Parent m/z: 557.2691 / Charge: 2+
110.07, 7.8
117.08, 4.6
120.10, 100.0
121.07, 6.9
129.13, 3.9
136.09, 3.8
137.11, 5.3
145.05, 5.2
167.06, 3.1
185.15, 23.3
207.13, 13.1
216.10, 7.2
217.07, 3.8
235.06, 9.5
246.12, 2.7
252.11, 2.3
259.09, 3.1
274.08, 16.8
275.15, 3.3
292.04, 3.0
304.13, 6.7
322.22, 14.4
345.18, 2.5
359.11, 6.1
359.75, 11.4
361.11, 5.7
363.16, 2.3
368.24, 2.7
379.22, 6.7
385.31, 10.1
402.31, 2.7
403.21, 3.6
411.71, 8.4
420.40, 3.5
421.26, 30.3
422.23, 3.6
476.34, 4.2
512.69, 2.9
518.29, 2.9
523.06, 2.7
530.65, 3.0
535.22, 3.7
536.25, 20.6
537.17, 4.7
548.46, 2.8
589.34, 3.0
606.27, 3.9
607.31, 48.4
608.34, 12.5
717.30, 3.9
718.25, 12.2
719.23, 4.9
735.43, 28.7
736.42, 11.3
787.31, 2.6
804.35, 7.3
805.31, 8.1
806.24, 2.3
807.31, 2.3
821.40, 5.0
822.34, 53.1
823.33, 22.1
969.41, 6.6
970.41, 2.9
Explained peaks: y1 +R(+10.01) 185.15 | y2 +H 322.22 | y3 +V 421.26 | y4 +D 536.25 | y5 +A 607.31 | y6 +Q 735.43 | y6(2+) 368.24 | y7 +S 822.34 | y7(2+) 411.71 | y8 +F 969.41 | b2 +GS 145.05 | b3 +F 292.04 | b4 +S 379.22 | y1-18 167.06 | y4-18 518.29 | y5-18 589.34 | y6-18 717.30 | y7-18 804.35 | y7-17 805.31 | b3-18 274.08 | b4-18 361.11 | a2 117.08 | immonium H 110.07 | immonium F 120.10 | y3 M+1 422.23 | y4 M+1 537.17 | y5 M+1 608.34 | y6 M+1 736.42 | y7-17 M+1 806.24 | y7 M+1 823.33 | y8 M+1 970.41
Putative peptide: GSFSQADVHR(+10.01)
ID confidence: 99%
Chemical formula: C40[13C]6H70N12[15N]4O16
Monoisotopic mass: 1112.5238 Da
Explained intensity: 74%
Cleavages seen: 8 of 9
Protein: Transcription factor p65 (RELA, Q04206)
Location: 237-246
Organism: Homo sapiens
Stretches of unproven order: G1-S2

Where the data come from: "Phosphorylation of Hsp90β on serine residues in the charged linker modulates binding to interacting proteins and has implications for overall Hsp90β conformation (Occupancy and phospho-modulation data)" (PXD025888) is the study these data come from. Biological source: Homo sapiens. These spectra were measured on Orbitrap Fusion. Fragment masses are of low resolution, good to about 0.5 m/z.